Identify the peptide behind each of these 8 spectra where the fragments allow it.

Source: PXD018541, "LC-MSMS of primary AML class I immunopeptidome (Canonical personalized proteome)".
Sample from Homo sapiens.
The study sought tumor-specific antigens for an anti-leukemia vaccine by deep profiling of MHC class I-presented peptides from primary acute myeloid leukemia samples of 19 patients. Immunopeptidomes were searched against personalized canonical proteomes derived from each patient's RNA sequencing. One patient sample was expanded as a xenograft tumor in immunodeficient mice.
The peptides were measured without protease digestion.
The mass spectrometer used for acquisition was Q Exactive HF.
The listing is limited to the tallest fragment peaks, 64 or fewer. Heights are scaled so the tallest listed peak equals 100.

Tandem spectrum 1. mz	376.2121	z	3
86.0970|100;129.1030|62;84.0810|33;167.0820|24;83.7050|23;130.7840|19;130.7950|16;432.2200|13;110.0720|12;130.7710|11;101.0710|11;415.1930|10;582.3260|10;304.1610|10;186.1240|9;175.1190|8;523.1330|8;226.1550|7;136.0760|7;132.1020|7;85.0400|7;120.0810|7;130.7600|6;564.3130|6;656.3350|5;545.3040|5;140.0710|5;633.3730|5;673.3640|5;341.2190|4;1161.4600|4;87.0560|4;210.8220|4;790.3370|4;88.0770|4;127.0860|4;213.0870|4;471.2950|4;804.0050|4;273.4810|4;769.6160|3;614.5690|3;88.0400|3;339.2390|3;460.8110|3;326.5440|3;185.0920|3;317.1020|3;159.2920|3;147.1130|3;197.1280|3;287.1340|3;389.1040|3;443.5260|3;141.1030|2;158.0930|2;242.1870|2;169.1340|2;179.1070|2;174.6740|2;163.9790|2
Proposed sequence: KLPAGDLQER
Probability correct: 99%
Not ruled out: nothing close
Fragment assignments: imm K-NH3 at 84.0810, imm L/I at 86.0970, imm D at 88.0400, imm Q at 101.0710, y1-NH3 at 158.0930, y1 at 175.1190, b4-NH3++ at 197.1280, b2 at 242.1870, y2-NH3 at 287.1340, y2 at 304.1610, b3 at 339.2390, y3-NH3 at 415.1930, y3 at 432.2200, y4 at 545.3040, b6-H2O at 564.3130, b6 at 582.3260

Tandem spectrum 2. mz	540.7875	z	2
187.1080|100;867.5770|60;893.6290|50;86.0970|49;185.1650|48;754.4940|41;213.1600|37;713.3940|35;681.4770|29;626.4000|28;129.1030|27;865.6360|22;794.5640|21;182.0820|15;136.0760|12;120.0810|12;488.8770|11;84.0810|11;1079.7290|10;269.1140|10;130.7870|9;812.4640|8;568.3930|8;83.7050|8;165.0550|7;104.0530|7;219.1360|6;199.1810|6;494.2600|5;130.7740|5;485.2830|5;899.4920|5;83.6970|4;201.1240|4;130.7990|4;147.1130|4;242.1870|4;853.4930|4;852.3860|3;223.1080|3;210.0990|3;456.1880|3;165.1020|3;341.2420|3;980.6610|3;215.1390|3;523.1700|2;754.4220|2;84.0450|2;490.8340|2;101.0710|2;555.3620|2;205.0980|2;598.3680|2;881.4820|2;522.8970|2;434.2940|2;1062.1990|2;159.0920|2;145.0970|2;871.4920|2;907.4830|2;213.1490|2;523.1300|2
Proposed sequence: TIRNLVDSY
Probability correct: 75%
Not ruled out: TIRNLDVSY (prob. 10%)
Fragment assignments for the leading candidate: imm L/I at 86.0970, imm Y at 136.0760, y1 at 182.0820, b2 at 215.1390, y2 at 269.1140, b4 at 485.2830, b5 at 598.3680, b7 at 812.4640, b8-H2O at 881.4820, b8 at 899.4920

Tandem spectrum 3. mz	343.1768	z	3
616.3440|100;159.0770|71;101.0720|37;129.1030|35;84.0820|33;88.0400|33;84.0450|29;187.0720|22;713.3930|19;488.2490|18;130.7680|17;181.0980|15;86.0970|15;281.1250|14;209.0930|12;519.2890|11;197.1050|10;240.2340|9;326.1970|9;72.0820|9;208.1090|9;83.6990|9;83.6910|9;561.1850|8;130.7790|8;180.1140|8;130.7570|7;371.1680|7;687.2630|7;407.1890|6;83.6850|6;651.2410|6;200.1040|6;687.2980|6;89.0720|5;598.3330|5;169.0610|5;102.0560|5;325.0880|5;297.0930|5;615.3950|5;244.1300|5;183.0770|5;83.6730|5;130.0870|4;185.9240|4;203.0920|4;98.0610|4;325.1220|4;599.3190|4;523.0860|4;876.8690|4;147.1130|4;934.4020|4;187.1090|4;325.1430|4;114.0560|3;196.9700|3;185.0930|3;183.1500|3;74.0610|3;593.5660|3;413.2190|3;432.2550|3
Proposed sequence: DAQPPSREK
Probability correct: 99%
Not ruled out: nothing close
Fragment assignments: y1++ at 74.0610, imm E-H2O at 84.0450, imm K-NH3 at 84.0820, a1 at 88.0400, imm Q at 101.0720, imm E at 102.0560, y1-H2O at 129.1030, y1-NH3 at 130.0870, y1 at 147.1130, a2 at 159.0770, b2-H2O at 169.0610, b2 at 187.0720, y3 at 432.2550, y4 at 519.2890, y5-H2O at 598.3330, y5-NH3 at 599.3190, y5 at 616.3440, y6 at 713.3930

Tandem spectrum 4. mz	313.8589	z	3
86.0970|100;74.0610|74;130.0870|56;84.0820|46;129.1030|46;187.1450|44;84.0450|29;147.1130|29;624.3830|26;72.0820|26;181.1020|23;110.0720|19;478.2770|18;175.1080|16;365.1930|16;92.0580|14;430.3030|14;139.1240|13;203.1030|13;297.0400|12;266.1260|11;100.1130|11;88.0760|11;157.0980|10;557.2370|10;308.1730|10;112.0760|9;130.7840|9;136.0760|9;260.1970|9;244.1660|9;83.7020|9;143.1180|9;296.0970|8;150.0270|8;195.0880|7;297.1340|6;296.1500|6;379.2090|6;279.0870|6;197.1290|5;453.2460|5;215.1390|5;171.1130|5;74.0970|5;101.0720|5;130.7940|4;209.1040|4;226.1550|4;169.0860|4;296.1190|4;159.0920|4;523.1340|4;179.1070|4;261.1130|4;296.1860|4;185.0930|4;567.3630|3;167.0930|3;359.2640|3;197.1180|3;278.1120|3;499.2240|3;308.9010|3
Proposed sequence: TTLGHAVLK
Probability correct: 99%
Not ruled out: nothing close
Fragment assignments: imm V at 72.0820, y1++ at 74.0610, imm K-NH3 at 84.0820, imm L/I at 86.0970, imm H at 110.0720, y1-H2O at 129.1030, y1-NH3 at 130.0870, LG-CO internal at 143.1180, y1 at 147.1130, GH-CO internal at 167.0930, LG internal at 171.1130, a2 at 175.1080, b2-H2O at 185.0930, TL-CO internal at 187.1450, GH internal at 195.0880, TL-H2O internal at 197.1290, b2 at 203.1030, HA internal at 209.1040, TL internal at 215.1390, y2 at 260.1970, GHA internal at 266.1260, LGH internal at 308.1730, y3 at 359.2640, GHAV internal at 365.1930, LGHA internal at 379.2090, y4 at 430.3030, y5 at 567.3630, y6 at 624.3830

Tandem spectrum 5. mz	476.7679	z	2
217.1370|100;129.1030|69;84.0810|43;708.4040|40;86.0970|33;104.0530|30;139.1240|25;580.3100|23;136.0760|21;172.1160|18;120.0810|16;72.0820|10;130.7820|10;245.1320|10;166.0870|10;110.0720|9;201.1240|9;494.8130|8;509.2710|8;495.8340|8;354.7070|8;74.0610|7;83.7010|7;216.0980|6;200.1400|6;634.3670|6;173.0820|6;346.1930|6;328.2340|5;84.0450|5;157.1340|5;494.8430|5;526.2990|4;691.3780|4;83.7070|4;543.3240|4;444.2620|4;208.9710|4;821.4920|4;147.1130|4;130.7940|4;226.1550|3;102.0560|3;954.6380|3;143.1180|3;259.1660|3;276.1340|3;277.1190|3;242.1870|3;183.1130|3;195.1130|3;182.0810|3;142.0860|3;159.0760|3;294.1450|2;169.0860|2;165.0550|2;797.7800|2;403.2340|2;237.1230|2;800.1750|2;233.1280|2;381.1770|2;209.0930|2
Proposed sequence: MIKAKSQF
Probability correct: 99%
Not ruled out: nothing close
Fragment assignments: imm Q-NH3 at 84.0450, imm K-NH3 at 84.0810, imm L/I at 86.0970, imm M at 104.0530, imm F at 120.0810, y1 at 166.0870, KA internal at 200.1400, SQ internal at 216.0980, a2 at 217.1370, IK internal at 242.1870, b2 at 245.1320, y2-H2O at 276.1340, y2-NH3 at 277.1190, y2 at 294.1450, KAK internal at 328.2340, y6-NH3++ at 346.1930, y6++ at 354.7070, y3 at 381.1770, b4 at 444.2620, y4 at 509.2710, y5 at 580.3100, y6-NH3 at 691.3780, y6 at 708.4040, y7 at 821.4920

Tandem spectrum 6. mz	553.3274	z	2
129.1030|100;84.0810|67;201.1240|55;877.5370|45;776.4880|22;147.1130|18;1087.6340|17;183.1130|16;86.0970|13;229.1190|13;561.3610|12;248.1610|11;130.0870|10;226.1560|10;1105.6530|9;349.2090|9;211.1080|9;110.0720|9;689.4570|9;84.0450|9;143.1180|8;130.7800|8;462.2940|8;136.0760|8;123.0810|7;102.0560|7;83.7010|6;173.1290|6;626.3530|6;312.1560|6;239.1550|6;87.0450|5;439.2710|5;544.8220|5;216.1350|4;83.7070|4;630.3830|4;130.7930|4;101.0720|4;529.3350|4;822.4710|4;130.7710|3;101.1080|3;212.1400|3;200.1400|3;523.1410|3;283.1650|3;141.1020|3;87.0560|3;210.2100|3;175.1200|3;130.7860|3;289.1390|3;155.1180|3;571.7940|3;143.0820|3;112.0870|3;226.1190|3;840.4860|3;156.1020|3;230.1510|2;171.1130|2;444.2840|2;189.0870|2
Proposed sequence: EVTSKVLTTK
Probability correct: 99%
Not ruled out: nothing close
Fragment assignments: imm E-H2O at 84.0450, imm K-NH3 at 84.0810, imm L/I at 86.0970, imm K at 101.1080, a1 at 102.0560, y1-H2O at 129.1030, y1-NH3 at 130.0870, y1 at 147.1130, TS internal at 189.0870, a2 at 201.1240, b2-H2O at 211.1080, SK internal at 216.1350, b2 at 229.1190, y2-H2O at 230.1510, y2 at 248.1610, b3-H2O at 312.1560, y3 at 349.2090, y8++ at 439.2710, y4-H2O at 444.2840, y4 at 462.2940, y5 at 561.3610, b6-H2O at 626.3530, y6 at 689.4570, y7 at 776.4880, b8-H2O at 840.4860, y8 at 877.5370, p at 1105.6530

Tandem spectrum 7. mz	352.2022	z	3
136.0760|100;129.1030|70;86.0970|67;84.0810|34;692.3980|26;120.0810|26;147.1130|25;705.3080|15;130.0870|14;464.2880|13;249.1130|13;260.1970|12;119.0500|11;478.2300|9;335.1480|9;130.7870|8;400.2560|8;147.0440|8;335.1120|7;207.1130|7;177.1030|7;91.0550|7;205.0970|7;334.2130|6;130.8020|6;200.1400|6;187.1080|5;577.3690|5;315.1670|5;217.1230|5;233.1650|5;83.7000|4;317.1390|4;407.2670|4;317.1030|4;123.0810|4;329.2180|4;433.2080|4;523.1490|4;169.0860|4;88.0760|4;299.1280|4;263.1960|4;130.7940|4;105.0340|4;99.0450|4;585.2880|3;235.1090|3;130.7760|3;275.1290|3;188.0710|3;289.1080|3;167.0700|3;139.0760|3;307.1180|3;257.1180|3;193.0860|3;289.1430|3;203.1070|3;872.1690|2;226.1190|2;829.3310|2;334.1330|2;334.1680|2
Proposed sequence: YAKDIGFIK
Probability correct: 99%
Not ruled out: nothing close
Fragment assignments: imm K-NH3 at 84.0810, imm L/I at 86.0970, imm F at 120.0810, y1-H2O at 129.1030, y1-NH3 at 130.0870, imm Y at 136.0760, y1 at 147.1130, GF-CO internal at 177.1030, AK internal at 200.1400, GF internal at 205.0970, a2 at 207.1130, b2 at 235.1090, y2 at 260.1970, AKD internal at 315.1670, y3 at 407.2670, DIGF internal at 433.2080, y4 at 464.2880, b4 at 478.2300, y5 at 577.3690, y6 at 692.3980

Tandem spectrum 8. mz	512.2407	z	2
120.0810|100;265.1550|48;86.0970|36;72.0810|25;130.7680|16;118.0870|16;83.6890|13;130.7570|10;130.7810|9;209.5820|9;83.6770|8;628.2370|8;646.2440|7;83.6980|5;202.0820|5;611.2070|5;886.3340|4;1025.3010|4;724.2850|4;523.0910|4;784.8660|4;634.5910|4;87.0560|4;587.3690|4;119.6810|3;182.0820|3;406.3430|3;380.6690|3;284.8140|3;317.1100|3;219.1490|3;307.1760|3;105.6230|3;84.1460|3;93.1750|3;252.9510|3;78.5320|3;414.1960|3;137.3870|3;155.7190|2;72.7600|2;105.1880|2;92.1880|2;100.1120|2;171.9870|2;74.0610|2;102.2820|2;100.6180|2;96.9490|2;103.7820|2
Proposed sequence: NSDNNTIFV
Probability correct: 99%
Not ruled out: nothing close
Fragment assignments: imm V at 72.0810, imm T at 74.0610, imm L/I at 86.0970, a1 at 87.0560, y1 at 118.0870, imm F at 120.0810, b2 at 202.0820, y2 at 265.1550, b3 at 317.1100, b6-H2O at 628.2370, b6 at 646.2440